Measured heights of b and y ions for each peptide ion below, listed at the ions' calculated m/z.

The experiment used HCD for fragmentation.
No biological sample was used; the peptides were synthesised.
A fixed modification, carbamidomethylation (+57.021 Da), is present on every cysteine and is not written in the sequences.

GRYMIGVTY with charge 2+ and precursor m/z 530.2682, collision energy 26
182.081	56	y1
214.130	1	b2
283.129	100	y2
339.673	1	b6 2+
377.193	1	b3
382.197	1	y3
389.207	6	b7 2+
439.219	1	y4
439.731	25	b8 2+
508.234	5	b4
552.303	1	y5
621.318	15	b5
678.339	16	b6
777.408	86	b7
846.407	1	y7
878.455	36	b8

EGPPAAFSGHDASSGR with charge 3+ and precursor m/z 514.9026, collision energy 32
175.119	14	y1
187.071	5	b2
232.140	2	y2
284.124	2	b3
319.172	3	y3
365.167	17	y7 2+
393.678	11	y8 2+
406.204	18	y4
437.194	34	y9 2+
477.242	22	y5
510.728	44	y10 2+
546.247	69	y11 2+
581.765	46	y12 2+
592.269	34	y6
630.292	100	y13 2+
678.818	15	y14 2+
729.327	9	y7
786.349	18	y8
873.381	30	y9
1020.449	11	y10
1091.486	7	y11
1162.524	3	y12
1259.576	2	y13

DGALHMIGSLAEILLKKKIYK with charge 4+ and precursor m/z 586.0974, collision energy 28
147.113	4	y1
173.056	23	b2
244.093	12	b3
310.176	3	y2
313.142	5	b6 2+
357.177	2	b4
369.684	5	b7 2+
398.195	2	b8 2+
425.951	2	y10 3+
441.711	6	b9 2+
449.631	10	y11 3+
460.818	3	y7 2+
487.325	10	y12 3+
494.236	5	b5
498.253	4	b10 2+
516.336	7	y13 3+
517.360	5	y8 2+
533.771	3	b11 2+
535.343	9	y14 3+
573.902	15	y9 2+
616.718	4	y16 3+
625.276	15	b6
638.424	36	y10 2+
662.404	17	y17 3+
673.942	100	y11 2+
700.099	46	y18 3+
723.778	47	y19 3+
730.484	23	y12 2+
738.360	4	b7
742.785	23	y20 3+
774.000	14	y13 2+
795.382	7	b8
802.511	64	y14 2+
807.545	2	y6
859.053	10	y15 2+
882.414	12	b9
924.573	7	y16 2+

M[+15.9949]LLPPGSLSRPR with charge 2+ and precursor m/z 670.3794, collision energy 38
175.119	39	y1
261.127	34	b2
272.172	11	y2
374.211	26	b3
435.251	32	y8 2+
483.778	100	y9 2+
540.320	8	y10 2+
596.862	5	y11 2+
869.495	25	y8
966.548	49	y9

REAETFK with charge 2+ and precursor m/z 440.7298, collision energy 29
147.113	89	y1
294.181	33	y2
486.231	41	b4
587.278	100	b5
734.347	75	b6

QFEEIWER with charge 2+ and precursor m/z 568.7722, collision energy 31
175.119	37	y1
276.134	8	b2
302.166	2	y4 2+
304.162	29	y2
405.177	4	b3
490.241	100	y3
603.325	64	y4
732.367	57	y5
861.410	85	y6
1008.479	19	y7

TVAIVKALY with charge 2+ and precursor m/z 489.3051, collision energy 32
182.081	17	y1
201.123	100	b2
272.160	33	b3
295.165	5	y2
342.226	2	b7 2+
353.729	2	y6 2+
366.202	2	y3
385.245	4	b4
494.297	43	y4
593.366	43	y5
612.408	2	b6
683.445	8	b7
706.450	15	y6
777.487	57	y7
796.529	3	b8
876.555	1	y8

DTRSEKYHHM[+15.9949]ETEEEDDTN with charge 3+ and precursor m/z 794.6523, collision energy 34
133.061	100	y1
217.082	33	b2
234.108	51	y2
373.183	4	b3
509.241	9	b8 2+
577.771	14	b9 2+
589.258	8	b5
651.288	11	b10 2+
715.810	11	b11 2+
766.333	13	b12 2+
830.855	30	b13 2+
880.416	9	b7
895.376	35	b14 2+
959.897	30	b15 2+
1017.411	35	b16 2+
1074.924	40	b17 2+
1125.448	7	b18 2+
1154.534	7	b9